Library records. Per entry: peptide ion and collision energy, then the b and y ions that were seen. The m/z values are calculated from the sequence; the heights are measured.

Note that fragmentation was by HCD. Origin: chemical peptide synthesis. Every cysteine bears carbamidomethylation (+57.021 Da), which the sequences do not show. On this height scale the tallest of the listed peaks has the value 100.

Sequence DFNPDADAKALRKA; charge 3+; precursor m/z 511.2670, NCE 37
218.150 6 y(2)
263.103 24 b(2)
279.690 2 y(5)^2+
343.737 5 y(6)^2+
374.251 8 y(3)
377.146 4 b(3)
379.256 22 y(7)^2+
436.769 10 y(8)^2+
472.288 33 y(9)^2+
487.335 16 y(4)
529.801 29 y(10)^2+
558.372 62 y(5)
578.328 100 y(11)^2+
635.349 15 y(12)^2+
686.467 27 y(6)
757.504 34 y(7)
872.531 22 y(8)
943.568 19 y(9)
1058.595 18 y(10)
1155.648 2 y(11)

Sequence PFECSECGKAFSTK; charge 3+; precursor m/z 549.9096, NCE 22
147.113 5 y(1)
245.128 24 b(2)
335.193 1 y(3)
341.200 1 y(6)^2+
374.171 8 b(3)
449.726 14 y(8)^2+
482.261 2 y(4)
514.247 1 y(9)^2+
534.202 2 b(4)
553.298 6 y(5)
557.763 10 y(10)^2+
583.734 3 b(10)^2+
621.234 2 b(5)
637.779 23 y(11)^2+
657.268 1 b(11)^2+
681.393 2 y(6)
702.300 100 y(12)^2+
738.414 3 y(7)
750.276 5 b(6)
751.308 4 b(13)^2+
775.834 53 y(13)^2+
898.445 3 y(8)

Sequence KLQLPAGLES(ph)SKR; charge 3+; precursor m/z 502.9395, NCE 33
175.119 47 y(1)
195.627 8 y(3)^2+
242.186 16 b(2)
279.126 4 y(4)^2+
290.694 16 b(5)^2+
326.213 10 b(6)^2+
354.724 7 b(7)^2+
370.245 16 b(3)
390.246 14 y(3)
475.787 11 b(9)^2+
483.329 100 b(4)
512.745 32 y(9)^2+
557.244 8 y(4)
569.287 10 y(10)^2+
651.419 14 b(6)
708.440 97 b(7)
799.371 7 y(6)
821.524 14 b(8)
856.392 18 y(7)
950.567 8 b(9)
1024.482 21 y(9)

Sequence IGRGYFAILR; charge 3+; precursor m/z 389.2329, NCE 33
175.119 67 y(1)
201.147 2 y(3)^2+
288.203 68 y(2)
327.214 6 b(3)
384.235 6 b(4)
401.287 81 y(3)
472.324 98 y(4)
498.293 3 y(8)^2+
526.804 100 y(9)^2+
547.299 28 b(5)
619.393 15 y(5)
694.367 24 b(6)
765.404 22 b(7)
782.456 2 y(6)
839.477 9 y(7)
878.488 3 b(8)

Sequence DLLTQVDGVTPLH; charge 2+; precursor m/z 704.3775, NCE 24
156.077 24 y(1)
229.118 86 b(2)
269.161 4 y(2)
342.202 60 b(3)
366.214 75 y(3)
443.250 43 b(4)
467.261 76 y(4)
483.256 9 y(9)^2+
533.780 29 y(10)^2+
566.330 6 y(5)
571.309 19 b(5)
590.322 27 y(11)^2+
623.351 40 y(6)
670.377 29 b(6)
738.378 100 y(7)
785.404 6 b(7)
837.446 76 y(8)
842.425 6 b(8)
941.494 13 b(9)
965.505 41 y(9)
1042.542 7 b(10)
1066.553 71 y(10)
1179.637 9 y(11)

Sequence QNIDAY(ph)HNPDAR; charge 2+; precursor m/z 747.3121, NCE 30
175.119 5 y(1)
243.109 8 b(2)
246.156 100 y(2)
458.236 30 y(4)
512.206 8 y(8)^2+
569.719 20 y(9)^2+
572.279 19 y(5)
626.261 7 y(10)^2+
683.283 10 y(11)^2+
709.338 24 y(6)
952.367 8 y(7)
1023.404 20 y(8)
1138.431 33 y(9)